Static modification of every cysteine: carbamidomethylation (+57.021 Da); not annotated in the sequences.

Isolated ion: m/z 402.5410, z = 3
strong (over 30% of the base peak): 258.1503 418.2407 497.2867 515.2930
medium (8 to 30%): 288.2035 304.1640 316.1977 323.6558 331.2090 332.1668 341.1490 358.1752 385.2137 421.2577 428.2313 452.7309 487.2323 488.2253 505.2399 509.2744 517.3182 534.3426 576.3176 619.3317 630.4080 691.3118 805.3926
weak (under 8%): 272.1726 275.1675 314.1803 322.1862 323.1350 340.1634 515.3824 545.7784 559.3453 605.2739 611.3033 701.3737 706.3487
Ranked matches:
#1 DNKFWPSVGR | 99%
Modifications: none; Mass error: +1.9 ppm; Explained intensity: 54%; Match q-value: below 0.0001; Precursor neutral mass: 1204.601 Da
Peak identities: {"y5": 515.2930, "y4": 418.2407, "y5^2+": 258.1503, "y5-H2O": 497.2867, "b4": 505.2399, "y3": 331.2090, "b4-H2O": 487.2323, "b3-NH3": 341.1490, "b3": 358.1752, "y6": 701.3737, "y3-NH3": 314.1803, "b3-H2O": 340.1634}

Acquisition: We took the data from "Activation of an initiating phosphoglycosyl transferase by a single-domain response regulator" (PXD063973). Sampled organism(s): Myxococcus xanthus DK 1622. The proteins had been digested by trypsin. The peptide ions were fragmented by HCD; the mass spectrometer was Orbitrap Exploris 480.